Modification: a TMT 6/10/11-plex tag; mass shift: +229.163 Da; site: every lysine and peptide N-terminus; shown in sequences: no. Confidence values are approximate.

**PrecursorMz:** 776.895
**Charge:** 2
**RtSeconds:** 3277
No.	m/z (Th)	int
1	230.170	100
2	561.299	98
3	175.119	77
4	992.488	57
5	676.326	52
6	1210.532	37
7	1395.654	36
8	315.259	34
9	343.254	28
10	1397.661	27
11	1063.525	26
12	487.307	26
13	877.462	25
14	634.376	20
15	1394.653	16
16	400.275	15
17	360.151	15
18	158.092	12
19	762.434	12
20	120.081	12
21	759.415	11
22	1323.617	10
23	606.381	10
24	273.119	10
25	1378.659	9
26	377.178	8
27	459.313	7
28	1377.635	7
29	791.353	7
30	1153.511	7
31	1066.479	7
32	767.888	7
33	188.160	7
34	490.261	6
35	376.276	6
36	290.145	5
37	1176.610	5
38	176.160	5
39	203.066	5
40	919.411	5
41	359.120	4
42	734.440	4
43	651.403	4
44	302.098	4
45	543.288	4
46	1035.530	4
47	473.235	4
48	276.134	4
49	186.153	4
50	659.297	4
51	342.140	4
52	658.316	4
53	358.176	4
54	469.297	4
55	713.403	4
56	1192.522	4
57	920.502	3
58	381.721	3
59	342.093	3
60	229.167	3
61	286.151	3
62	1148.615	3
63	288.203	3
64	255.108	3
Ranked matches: {"IGSFQDDALSDR": 0.99}
Modified residues: only the fixed ones; Formula: C63[13C]4H106N17[15N]O24; Calculated mass: 1551.7732 Da; Matched intensity: 83%; Bonds covered: 11 of 11; Protein match: GH26575p (Nepl12, Q9VH96); Position in protein: 422-433; Taxon: Drosophila melanogaster; Precursor neutral mass: 1551.775 Da; Order taken from the database: none
Assigned peaks:
| m/z | ion |
|---|---|
| 175.119 | y1 +R |
| 290.145 | y2 +D |
| 377.178 | y3 +S |
| 490.261 | y4 +L |
| 561.299 | y5 +A |
| 676.326 | y6 +D |
| 791.353 | y7 +D |
| 919.411 | y8 +Q |
| 1066.479 | y9 +F |
| 1153.511 | y10 +S |
| 1210.532 | y11 +G |
| 343.254 | b1 +I |
| 400.275 | b2 +G |
| 487.307 | b3 +S |
| 634.376 | b4 +F |
| 762.434 | b5 +Q |
| 877.462 | b6 +D |
| 992.488 | b7 +D |
| 1063.525 | b8 +A |
| 1176.610 | b9 +L |
| 1378.659 | b11 +SD |
| 158.092 | y1-NH3 |
| 273.119 | y2-NH3 |
| 360.151 | y3-NH3 |
| 473.235 | y4-NH3 |
| 543.288 | y5-H2O |
| 658.316 | y6-H2O |
| 659.297 | y6-NH3 |
| 1192.522 | y11-H2O |
| 469.297 | b3-H2O |
| 315.259 | a1 |
| 459.313 | a3 |
| 606.381 | a4 |
| 734.440 | a5 |
| 1035.530 | a8 |
| 1148.615 | a9 |
| 767.888 | precursor-H2O^2 |
| 203.066 | internal-SD |
| 276.134 | internal-FQ |
| 302.098 | internal-DDA |
| 359.120 | internal-QDD |
| 120.081 | immonium F |
| 230.170 | cleaved tag |

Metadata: Derived from Drosophila melanogaster. Sample conditions: run type: fraction series; strain: w1118; material: thorax (skeletal muscle), male; mixed conditions: age 1 week and 8 weeks; fraction: 14. Protein cleavage by trypsin. Mass spectrometer: Orbitrap Fusion. Fragmentation method: HCD.